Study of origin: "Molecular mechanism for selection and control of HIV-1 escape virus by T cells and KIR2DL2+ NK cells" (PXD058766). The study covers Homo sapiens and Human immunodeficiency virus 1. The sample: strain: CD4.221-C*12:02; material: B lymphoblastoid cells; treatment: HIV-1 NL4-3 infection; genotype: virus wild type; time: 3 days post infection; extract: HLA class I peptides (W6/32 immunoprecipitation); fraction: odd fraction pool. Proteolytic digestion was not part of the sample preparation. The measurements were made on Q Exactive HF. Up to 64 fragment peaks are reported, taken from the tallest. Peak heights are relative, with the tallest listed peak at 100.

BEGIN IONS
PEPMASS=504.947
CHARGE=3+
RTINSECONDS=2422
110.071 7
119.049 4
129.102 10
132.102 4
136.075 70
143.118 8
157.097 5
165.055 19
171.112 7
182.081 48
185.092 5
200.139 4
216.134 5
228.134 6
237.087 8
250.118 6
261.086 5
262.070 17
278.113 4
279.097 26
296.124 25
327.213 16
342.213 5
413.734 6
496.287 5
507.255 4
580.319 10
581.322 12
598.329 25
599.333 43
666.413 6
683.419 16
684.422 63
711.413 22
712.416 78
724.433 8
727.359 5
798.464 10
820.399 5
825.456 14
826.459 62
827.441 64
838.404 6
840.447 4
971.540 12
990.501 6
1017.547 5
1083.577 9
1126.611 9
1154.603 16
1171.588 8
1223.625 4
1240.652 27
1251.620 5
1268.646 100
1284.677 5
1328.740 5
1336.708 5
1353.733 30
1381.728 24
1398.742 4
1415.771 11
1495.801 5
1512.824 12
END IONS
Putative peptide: PSKTQPLQHHNLL
P(correct): 0.99
Alternatives: none in contention
Mods: none | Chemical formula: C67H109N21O19 | Share of listed intensity explained: 26% | Order not shown by the fragments: T4-Q5, P6-H9
Fragment assignments:
* 1268.646 = b11
* 1353.733 = a12
* 1240.652 = a11
* 1381.728 = b12
* 1154.603 = b10
* 971.540 = y8
* 1512.824 = precursor
* 1415.771 = y12
* 1126.611 = a10
* 110.071 = immonium H
* 1017.547 = b9
* 185.092 = b2
* 157.097 = b3^2+
* 496.287 = y4
* 1328.740 = y11
* 1251.620 = b11-17
* 132.102 = y1
* 1398.742 = y12-17